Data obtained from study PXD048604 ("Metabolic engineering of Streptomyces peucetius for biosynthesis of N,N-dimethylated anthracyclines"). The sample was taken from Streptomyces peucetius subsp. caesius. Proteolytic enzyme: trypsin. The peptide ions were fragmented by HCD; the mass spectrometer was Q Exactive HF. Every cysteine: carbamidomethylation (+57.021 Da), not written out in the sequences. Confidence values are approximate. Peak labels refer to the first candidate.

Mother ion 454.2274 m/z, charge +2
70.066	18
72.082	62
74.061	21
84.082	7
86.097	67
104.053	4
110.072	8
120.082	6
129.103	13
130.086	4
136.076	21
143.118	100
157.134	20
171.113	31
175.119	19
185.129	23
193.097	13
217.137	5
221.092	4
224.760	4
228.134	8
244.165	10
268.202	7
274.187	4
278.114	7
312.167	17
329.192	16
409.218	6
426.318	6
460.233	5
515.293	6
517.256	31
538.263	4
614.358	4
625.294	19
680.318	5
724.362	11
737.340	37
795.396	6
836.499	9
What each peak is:
70.066	imm(P)
72.082	imm(V)
104.053	imm(M)
136.076	imm(Y)
143.118	a2
171.113	b2
175.119	y1
193.097	int GY-CO
221.092	int GY
228.134	b3
278.114	int GYG
312.167	y3-NH3
329.192	y3
460.233	y4
517.256	y5
680.318	y6
737.340	y7
Top candidate: AVGYGMPGR [0.99]
Monoisotopic mass: 906.4382 Da | Error: +2.3 ppm | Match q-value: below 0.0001 | Protein: Pyruvate dehydrogenase (Acetyl-transferring) E1 component subunit alpha (pdhA, A0ABY6IHU1) | Position in protein: 231-239 | Organism: Streptomyces peucetius | Order not shown by the fragments: A1-V2, P7-G8
Apparently also in the isolation window: IAVSEYAR (2+), giving b2 185.129, y3 409.218, y4 538.263, y5 625.294, y6 724.362, y7 795.396